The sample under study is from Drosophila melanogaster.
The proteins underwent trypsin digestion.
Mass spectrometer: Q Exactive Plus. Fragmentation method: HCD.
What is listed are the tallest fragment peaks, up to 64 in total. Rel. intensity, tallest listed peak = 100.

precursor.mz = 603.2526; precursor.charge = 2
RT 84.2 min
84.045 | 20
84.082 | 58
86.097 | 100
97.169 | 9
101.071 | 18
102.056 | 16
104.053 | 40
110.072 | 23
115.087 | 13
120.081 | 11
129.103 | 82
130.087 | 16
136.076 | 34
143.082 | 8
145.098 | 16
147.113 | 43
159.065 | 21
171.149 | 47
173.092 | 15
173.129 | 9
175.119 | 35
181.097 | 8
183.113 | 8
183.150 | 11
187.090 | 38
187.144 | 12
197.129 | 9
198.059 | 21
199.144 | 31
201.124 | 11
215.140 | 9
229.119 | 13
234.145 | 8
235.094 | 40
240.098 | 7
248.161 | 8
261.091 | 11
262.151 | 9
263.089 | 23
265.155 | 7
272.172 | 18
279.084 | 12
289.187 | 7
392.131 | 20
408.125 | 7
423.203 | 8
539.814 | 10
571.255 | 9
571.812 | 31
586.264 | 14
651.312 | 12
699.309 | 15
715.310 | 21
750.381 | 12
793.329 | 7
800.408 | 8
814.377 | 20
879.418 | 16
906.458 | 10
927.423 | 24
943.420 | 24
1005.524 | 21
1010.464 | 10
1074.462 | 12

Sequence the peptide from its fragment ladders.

With a charge of 2+, the precursor at m/z 603.2526 amounts to 1204.491 Da as a neutral molecule.

y series, read from the C-terminus, beginning at water plus a proton (19.018):
y1 175.119: +156.101 = R
y3 423.203: +248.084 = a mass that would fit M(+15.99) + T
y4 586.264: +163.061 = Y
y5 715.310: +129.046 = E
y6 814.377: +99.067 = V
y7 943.420: +129.043 = E
y8 1074.462: +131.042 = M
Subtract the last y ion from the whole peptide (MH+): 131.04 = M

b series, reading in from the N-terminus, initial value a proton (1.007):
b2 263.089: +262.082 = a mass that would fit D + F, or D + M(+15.99), or M + M
b3 392.131: +129.042 = E

These singly charged ions give only part of the sequence: MMEVEY<248.084>R.

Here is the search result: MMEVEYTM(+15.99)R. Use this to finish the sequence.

248.084 = TM(+15.99) (calculated 248.083)
Total: 1204.493 Da calculated, 1204.491 Da from the precursor.

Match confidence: confident
Marked peaks:
175.119,y1
423.203,y3
586.264,y4
715.310,y5
814.377,y6
943.420,y7
1074.462,y8
263.089,b2
392.131,b3
651.312,y5-CH4SO
750.381,y6-CH4SO
879.418,y7-CH4SO
1010.464,y8-CH4SO
235.094,a2
571.255,p-CH4SO++
84.045,imm(E-H2O)
102.056,imm(E)
104.053,imm(M)
136.076,imm(Y)